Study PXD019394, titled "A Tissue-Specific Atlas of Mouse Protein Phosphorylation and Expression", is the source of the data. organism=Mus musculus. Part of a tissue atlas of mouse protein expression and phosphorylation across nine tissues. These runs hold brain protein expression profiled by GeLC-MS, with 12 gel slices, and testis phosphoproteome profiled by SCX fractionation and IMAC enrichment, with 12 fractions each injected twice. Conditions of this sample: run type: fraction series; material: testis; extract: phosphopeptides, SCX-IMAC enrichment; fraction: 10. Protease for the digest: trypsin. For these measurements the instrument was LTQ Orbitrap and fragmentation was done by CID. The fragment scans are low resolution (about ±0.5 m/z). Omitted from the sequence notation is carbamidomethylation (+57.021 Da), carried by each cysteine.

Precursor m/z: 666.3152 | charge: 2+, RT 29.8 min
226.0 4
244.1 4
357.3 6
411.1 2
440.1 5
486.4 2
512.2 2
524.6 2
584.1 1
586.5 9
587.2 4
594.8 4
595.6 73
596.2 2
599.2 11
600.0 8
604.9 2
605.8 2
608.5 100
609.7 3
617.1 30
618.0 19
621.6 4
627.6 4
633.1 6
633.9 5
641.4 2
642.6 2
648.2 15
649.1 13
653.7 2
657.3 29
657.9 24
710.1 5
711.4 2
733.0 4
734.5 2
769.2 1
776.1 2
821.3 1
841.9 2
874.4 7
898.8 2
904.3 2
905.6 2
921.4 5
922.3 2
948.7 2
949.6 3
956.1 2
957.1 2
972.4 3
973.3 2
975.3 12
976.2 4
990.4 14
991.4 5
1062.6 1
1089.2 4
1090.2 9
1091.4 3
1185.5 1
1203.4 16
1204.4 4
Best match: KLDTFQSTS(ph)PK - 99%
Modified residues: phosphorylation on S9
Error: -0.9 ppm
Intensity explained: 35%
From protein: ATP-dependent RNA helicase DDX24 (Ddx24, Q9ESV0)
Protein positions: 162-172
Taxon: Mus musculus
Precursor neutral mass: 1330.616 Da
Labelled peaks:
226.0 4 y2-H2O
244.1 4 y2
357.3 6 b3
411.1 2 y3
440.1 5 b4-H2O
486.4 2 ?
512.2 2 y4
524.6 2 ?
584.1 1 ?
586.5 9 ?
587.2 4 b5-H2O
594.8 4 ?
595.6 73 ?
596.2 2 ?
599.2 11 y5
600.0 8 ?
604.9 2 ?
605.8 2 ?
608.5 100 ?
609.7 3 ?
617.1 30 p-H3PO4(2+)
618.0 19 ?
621.6 4 ?
627.6 4 ?
633.1 6 ?
633.9 5 ?
641.4 2 ?
642.6 2 ?
648.2 15 ?
649.1 13 ?
653.7 2 ?
657.3 29 p-H2O(2+)
657.9 24 ?
710.1 5 y6-NH3
711.4 2 ?
733.0 4 ?
734.5 2 ?
769.2 1 ?
776.1 2 ?
821.3 1 ?
841.9 2 ?
874.4 7 y7
898.8 2 ?
904.3 2 ?
905.6 2 ?
921.4 5 b8
922.3 2 b8 iso1
948.7 2 ?
949.6 3 ?
956.1 2 ?
957.1 2 ?
972.4 3 ?
973.3 2 ?
975.3 12 y8
976.2 4 y8 iso1
990.4 14 b9-H3PO4
991.4 5 b9-H3PO4 iso1
1062.6 1 ?
1089.2 4 ?
1090.2 9 y9
1091.4 3 y9 iso1
1185.5 1 ?
1203.4 16 y10
1204.4 4 y10 iso1